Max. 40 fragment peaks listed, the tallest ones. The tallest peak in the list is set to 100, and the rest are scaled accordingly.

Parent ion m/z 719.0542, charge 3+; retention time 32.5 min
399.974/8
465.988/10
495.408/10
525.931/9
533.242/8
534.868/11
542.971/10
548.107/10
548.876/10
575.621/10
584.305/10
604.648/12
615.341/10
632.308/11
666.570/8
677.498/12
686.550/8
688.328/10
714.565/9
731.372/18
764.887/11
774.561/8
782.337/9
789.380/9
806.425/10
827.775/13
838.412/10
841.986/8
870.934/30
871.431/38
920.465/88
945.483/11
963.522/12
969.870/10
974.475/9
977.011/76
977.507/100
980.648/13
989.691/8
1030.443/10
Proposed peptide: KGSEMVVAGKLQDQGPDVLLA (prob. 0.90)
Molecular formula: C93H159N25O31S
Monoisotopic mass: 2154.1355 Da
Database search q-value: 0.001
Source protein: Inter alpha-trypsin inhibitor, heavy chain 4 (Itih4, A6X935)
Position in protein: 487-507
Taxon: Mus musculus
Order not shown by the fragments: K1-M5, A8-G15, P16-D17, L20-A21
Ions assigned: 533.24 b5, 632.31 b6, 731.37 b7, 764.89 b15++, 870.93 b17++, 871.43 b17++ 13C, 920.47 b18++, 977.01 b19++, 977.51 b19++ 13C

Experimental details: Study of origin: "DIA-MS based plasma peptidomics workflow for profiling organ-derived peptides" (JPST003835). The sample under study is from Mus musculus. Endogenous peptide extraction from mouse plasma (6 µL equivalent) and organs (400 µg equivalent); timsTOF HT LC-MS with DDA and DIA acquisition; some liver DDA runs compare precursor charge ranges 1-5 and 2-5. Sample details: material: plasma; extract: endogenous peptide extract. The samples were not digested with a protease. Instrument | timsTOF HT.